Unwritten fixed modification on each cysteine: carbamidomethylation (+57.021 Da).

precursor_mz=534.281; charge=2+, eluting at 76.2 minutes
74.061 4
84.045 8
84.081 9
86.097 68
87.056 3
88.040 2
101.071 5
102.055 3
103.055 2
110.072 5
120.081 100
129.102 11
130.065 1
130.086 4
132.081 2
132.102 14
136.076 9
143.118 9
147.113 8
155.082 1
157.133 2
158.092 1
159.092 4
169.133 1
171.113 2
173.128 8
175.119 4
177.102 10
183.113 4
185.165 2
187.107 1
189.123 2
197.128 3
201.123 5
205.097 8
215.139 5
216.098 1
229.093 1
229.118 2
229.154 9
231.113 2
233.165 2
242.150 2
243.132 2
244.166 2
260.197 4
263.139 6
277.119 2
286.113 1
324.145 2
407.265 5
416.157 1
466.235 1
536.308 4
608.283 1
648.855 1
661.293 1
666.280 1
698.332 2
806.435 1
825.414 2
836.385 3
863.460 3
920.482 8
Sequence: FGGGNVEFLK
How sure: confident
Modified residues: none; Chemical formula: C50H74N12O14; Intensity explained: 67%; Bonds covered: 7 of 9; From protein: Trifunctional enzyme subunit alpha, mitochondrial (hadhab, A3KMH5); Neutral mass: 1066.547 Da
Explained peaks:
74.061 4 n/a
84.045 8 Imm-E-H2O
84.081 9 Imm-K-NH3
86.097 68 Imm-L/I
87.056 3 Imm-N
88.040 2 n/a
101.071 5 n/a
102.055 3 Imm-E
103.055 2 n/a
110.072 5 n/a
120.081 100 Imm-F
129.102 11 y1-H2O
130.065 1 n/a
130.086 4 y1-NH3
132.081 2 n/a
132.102 14 n/a
136.076 9 n/a
143.118 9 n/a
147.113 8 y1
155.082 1 n/a
157.133 2 n/a
158.092 1 n/a
159.092 4 n/a
169.133 1 n/a
171.113 2 n/a
173.128 8 n/a
175.119 4 n/a
177.102 10 a2
183.113 4 n/a
185.165 2 n/a
187.107 1 n/a
189.123 2 n/a
197.128 3 n/a
201.123 5 int. VE-CO
205.097 8 b2
215.139 5 n/a
216.098 1 n/a
229.093 1 int. GGN
229.118 2 int. VE
229.154 9 n/a
231.113 2 n/a
233.165 2 n/a
242.150 2 n/a
243.132 2 n/a
244.166 2 n/a
260.197 4 y2
263.139 6 n/a
277.119 2 int. EF
286.113 1 int. GGGN
324.145 2 n/a
407.265 5 y3
416.157 1 b5-NH3
466.235 1 n/a
536.308 4 y4
608.283 1 n/a
648.855 1 n/a
661.293 1 b7
666.280 1 n/a
698.332 2 n/a
806.435 1 y7
825.414 2 n/a
836.385 3 n/a
863.460 3 y8
920.482 8 y9

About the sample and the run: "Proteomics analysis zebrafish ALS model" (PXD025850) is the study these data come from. The sample under study is from Danio rerio. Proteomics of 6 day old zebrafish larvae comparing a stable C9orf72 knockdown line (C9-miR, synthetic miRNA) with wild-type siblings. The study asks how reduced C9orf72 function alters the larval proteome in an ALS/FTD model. Recorded for this sample: material: whole larvae; time: 6 days post fertilization. Proteins were subjected to digestion with trypsin. Data were collected on Q Exactive.